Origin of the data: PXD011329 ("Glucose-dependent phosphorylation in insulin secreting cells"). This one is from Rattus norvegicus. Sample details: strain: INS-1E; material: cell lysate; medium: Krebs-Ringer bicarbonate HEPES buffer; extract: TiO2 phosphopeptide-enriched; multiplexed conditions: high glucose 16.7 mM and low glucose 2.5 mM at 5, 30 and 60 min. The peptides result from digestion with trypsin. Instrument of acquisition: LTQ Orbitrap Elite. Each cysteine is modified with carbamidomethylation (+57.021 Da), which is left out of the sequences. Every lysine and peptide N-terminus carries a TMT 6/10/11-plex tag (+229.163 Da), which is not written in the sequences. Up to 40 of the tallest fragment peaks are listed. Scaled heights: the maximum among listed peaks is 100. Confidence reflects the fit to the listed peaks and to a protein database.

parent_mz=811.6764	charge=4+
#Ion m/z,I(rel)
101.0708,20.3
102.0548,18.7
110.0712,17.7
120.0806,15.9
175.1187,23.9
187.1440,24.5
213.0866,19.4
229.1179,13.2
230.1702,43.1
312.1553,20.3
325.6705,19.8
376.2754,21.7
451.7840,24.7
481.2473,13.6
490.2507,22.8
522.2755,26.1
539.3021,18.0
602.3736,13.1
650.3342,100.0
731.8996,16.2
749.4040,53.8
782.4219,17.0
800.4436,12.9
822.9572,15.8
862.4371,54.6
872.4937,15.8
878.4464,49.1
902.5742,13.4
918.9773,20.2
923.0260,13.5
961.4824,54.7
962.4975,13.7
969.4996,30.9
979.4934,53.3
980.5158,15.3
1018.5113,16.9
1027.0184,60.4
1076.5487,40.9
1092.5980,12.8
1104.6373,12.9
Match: EYQVETIVDTLCTNMLSDKEQLR
Estimated confidence: high
Could also be: nothing close
Calculated mass: 3242.6569 Da | Intensity explained: 70% | Cleavages seen: 15 of 22 | Protein: Cullin-associated NEDD8-dissociated protein 1 (Cand1, P97536) | Measured neutral mass: 3242.676 Da
Interpreted peaks: 101.0708 imm(Q); 102.0548 imm(E); 175.1187 y1+; 229.1179 internal VE; 230.1702 whole tag; 451.7840 y5++; 522.2755 b2+; 650.3342 b3+; 731.8996 y10++; 749.4040 b4+; 782.4219 y11++; 862.4371 y12++; 878.4464 b5+; 918.9773 y13++; 961.4824 b6-H2O+; 962.4975 y22+++; 969.4996 y14++; 979.4934 b6+; 1018.5113 y15-NH3++; 1027.0184 y15++; 1076.5487 y16++